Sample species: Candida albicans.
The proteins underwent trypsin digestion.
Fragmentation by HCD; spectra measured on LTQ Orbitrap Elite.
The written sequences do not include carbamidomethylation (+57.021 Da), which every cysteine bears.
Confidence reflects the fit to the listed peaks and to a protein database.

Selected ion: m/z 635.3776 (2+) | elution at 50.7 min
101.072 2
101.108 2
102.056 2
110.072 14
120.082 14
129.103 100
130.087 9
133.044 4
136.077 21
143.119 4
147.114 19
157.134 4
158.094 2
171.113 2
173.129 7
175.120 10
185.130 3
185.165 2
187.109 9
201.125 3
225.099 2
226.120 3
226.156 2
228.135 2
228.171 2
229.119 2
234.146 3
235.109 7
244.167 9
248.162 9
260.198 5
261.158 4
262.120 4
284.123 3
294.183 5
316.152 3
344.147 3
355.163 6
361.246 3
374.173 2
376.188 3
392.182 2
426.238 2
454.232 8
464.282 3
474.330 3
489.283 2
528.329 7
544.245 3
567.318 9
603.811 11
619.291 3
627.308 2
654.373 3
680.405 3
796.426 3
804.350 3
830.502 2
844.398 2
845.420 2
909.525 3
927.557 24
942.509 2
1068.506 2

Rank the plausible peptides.
DVKPGEAVIITK (confidence 0.99)

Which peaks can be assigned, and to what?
[(129.103, "y1-H2O"), (927.557, "y9"), (147.114, "y1"), (567.318, "PGEAVI internal"), (187.109, "a2"), (248.162, "y2"), (130.087, "y1-NH3"), (454.232, "PGEAV internal"), (528.329, "y10^2"), (355.163, "PGEA internal"), (474.330, "y4"), (361.246, "y3"), (284.123, "PGE internal"), (796.426, "b8"), (464.282, "y9^2"), (102.056, "E immonium"), (830.502, "y8"), (101.108, "K immonium")]

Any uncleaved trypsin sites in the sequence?
Zero missed sites.

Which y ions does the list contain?
y1, y2, y3, y4, y8, y9 and y10.